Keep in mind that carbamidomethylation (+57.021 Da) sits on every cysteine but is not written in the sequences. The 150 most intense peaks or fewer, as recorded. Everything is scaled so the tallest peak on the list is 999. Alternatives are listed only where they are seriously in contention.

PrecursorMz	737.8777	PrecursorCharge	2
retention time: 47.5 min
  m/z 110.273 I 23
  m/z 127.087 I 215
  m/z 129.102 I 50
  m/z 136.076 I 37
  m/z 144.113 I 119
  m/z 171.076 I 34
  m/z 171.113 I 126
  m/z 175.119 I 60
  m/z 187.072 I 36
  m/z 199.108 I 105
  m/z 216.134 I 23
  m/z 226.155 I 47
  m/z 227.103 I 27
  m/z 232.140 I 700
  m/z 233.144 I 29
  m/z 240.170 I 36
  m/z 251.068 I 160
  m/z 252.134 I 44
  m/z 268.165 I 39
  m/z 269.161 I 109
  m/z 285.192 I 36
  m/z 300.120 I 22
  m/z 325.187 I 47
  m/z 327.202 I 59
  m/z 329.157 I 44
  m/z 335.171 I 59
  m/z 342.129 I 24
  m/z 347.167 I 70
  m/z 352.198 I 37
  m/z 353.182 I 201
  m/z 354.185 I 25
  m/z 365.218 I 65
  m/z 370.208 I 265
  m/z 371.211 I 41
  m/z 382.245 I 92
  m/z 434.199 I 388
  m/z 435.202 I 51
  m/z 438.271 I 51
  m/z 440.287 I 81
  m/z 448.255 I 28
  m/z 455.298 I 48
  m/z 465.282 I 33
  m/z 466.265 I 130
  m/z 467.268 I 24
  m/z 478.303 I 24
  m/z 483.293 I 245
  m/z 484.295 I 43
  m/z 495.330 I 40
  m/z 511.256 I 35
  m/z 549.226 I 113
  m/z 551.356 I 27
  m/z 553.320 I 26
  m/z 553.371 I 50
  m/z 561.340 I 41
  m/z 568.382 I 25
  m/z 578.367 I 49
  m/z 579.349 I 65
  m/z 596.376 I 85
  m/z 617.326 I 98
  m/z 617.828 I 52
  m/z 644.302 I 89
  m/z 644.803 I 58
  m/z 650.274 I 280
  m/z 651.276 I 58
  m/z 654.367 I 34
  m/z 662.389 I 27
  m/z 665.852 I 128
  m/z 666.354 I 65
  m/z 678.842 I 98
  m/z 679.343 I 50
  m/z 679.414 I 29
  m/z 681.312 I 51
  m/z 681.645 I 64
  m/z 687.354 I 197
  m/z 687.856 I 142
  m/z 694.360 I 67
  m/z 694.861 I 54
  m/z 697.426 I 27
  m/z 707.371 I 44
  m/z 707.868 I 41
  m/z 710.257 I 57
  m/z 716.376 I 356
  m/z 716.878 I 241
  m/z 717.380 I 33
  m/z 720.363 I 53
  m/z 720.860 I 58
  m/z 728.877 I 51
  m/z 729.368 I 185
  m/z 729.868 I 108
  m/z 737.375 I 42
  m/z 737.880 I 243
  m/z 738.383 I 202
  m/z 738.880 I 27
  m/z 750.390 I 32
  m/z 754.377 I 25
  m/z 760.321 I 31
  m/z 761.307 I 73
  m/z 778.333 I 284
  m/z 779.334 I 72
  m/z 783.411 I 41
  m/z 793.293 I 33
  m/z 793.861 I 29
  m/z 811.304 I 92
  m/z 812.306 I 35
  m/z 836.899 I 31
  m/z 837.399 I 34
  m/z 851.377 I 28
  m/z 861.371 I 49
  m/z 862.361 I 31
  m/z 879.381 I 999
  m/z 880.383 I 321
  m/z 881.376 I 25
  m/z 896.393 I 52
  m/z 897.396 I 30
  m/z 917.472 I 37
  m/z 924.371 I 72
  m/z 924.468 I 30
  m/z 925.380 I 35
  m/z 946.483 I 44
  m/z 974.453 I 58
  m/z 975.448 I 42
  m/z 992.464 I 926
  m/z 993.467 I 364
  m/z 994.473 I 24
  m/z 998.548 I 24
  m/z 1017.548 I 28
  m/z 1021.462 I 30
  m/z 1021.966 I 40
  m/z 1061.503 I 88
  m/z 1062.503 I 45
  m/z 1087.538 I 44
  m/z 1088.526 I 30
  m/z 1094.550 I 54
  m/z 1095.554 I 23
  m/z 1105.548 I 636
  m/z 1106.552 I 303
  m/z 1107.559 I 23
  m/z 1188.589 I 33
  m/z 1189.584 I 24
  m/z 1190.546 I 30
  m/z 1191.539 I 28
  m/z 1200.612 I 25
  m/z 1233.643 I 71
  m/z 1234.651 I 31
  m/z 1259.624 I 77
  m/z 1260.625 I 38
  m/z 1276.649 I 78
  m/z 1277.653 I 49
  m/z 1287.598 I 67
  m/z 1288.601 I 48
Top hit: TPK[+43.0058]LLTQTDSDGR (0.75); [+43.0058]-TPKLLTQTDSDGR (0.15)
Marked peaks for the leading candidate:
* 175.119 = y1+
* 232.140 = y2+
* 347.167 = y3+
* 434.199 = y4+
* 549.226 = y5+
* 650.274 = y6+
* 778.333 = y7+
* 879.381 = y8+
* 992.464 = y9+
* 1105.548 = y10+
* 1276.649 = y11+
* 687.354 = y12++
* 199.108 = b2+
* 370.208 = b3+
* 483.293 = b4+
* 596.376 = b5+
* 697.426 = b6+
* 329.157 = y3-H2O+
* 760.321 = y7-H2O+
* 761.307 = y7-NH3+
* 861.371 = y8-H2O+
* 862.361 = y8-NH3+
* 974.453 = y9-H2O+
* 1087.538 = y10-H2O+
* 1088.526 = y10-NH3+
* 1259.624 = y11-NH3+
* 678.842 = y12-NH3++
* 352.198 = b3-H2O+
* 353.182 = b3-NH3+
* 465.282 = b4-H2O+
* 466.265 = b4-NH3+
* 578.367 = b5-H2O+
* 579.349 = b5-NH3+
* 679.414 = b6-H2O+
* 171.113 = a2+
* 455.298 = a4+
* 568.382 = a5+
* 728.877 = p-H2O++
* 729.368 = p-NH3++
* 737.880 = p++
* 269.161 = internal PK[+43.0058]
* 285.192 = internal K[+43.0058]L
* 382.245 = internal PK[+43.0058]L
* 495.330 = internal PK[+43.0058]LL
* 233.144 = y2+ 13C
* 354.185 = b3-NH3+ 13C
* 371.211 = b3+ 13C
* 435.202 = y4+ 13C
* 467.268 = b4-NH3+ 13C
* 484.295 = b4+ 13C
* 651.276 = y6+ 13C
* 679.343 = y12-NH3++ 13C
* 687.856 = y12++ 13C
* 729.868 = p-NH3++ 13C
* 738.383 = p++ 13C
* 738.880 = p++ 13C2
* 779.334 = y7+ 13C
* 880.383 = y8+ 13C
* 975.448 = y9-H2O+ 13C
* 993.467 = y9+ 13C
* 994.473 = y9+ 13C2
* 1106.552 = y10+ 13C
* 1107.559 = y10+ 13C2
* 1260.625 = y11-NH3+ 13C
* 1277.653 = y11+ 13C

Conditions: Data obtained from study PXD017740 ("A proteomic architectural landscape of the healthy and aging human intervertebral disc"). The sample analysed here came from Homo sapiens. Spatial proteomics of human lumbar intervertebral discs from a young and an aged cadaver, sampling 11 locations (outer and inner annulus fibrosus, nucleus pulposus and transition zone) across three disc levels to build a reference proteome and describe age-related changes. Pulverised disc tissue extracted with 4M GuHCl, ethanol precipitated, reduced/alkylated, trypsin/LysC digested, high-pH reversed-phase fractionated into 4 fractions; nanoLC C18 50 cm, Orbitrap Fusion Lumos, positive DDA, HCD, label-free MaxQuant LFQ. Recorded for this sample: material: intervertebral disc; extract: 4M guanidine hydrochloride extract, tryptic peptides; fraction: high pH reversed-phase fraction 2. Digestion was done with trypsin. Instrument: Orbitrap Fusion Lumos, HCD.